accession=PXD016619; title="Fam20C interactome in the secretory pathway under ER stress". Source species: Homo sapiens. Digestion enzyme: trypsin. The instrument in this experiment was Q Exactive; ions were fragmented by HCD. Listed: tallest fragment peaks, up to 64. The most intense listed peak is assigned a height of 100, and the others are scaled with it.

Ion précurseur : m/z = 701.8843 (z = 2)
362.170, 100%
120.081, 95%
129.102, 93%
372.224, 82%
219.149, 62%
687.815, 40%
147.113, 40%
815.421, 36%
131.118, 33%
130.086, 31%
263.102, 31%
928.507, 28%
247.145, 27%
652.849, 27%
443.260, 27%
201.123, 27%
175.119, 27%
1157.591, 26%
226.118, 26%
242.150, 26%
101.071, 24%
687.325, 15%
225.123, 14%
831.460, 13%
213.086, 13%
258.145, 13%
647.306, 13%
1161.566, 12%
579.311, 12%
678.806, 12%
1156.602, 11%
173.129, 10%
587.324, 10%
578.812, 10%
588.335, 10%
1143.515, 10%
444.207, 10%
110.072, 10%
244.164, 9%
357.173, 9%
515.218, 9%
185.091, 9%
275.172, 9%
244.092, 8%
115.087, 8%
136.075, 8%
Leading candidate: VFDLLKDEAPQK
How sure: 99%
Elemental formula: C64H103N15O20; Mass error: +2.6 ppm; Share of listed intensity explained: 68%; Cleavages seen: 10 of 11; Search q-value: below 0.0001; Protein's organism: Homo sapiens; Precursor neutral mass: 1401.754 Da
Assigned peaks:
362.170,b_3+
120.081,imm. F
129.102,y_1-H2O+
372.224,y_3+
219.149,a_2+
147.113,y_1+
815.421,y_7+
130.086,y_1-NH3+
263.102,internal FD
928.507,y_8+
247.145,b_2+
443.260,y_4+
226.118,internal PQ
101.071,imm. Q
687.325,y_6+
831.460,b_7+
258.145,y_2-NH3+
579.311,y_10++ 13C
578.812,y_10++
588.335,b_5+
444.207,internal KDEA
275.172,y_2+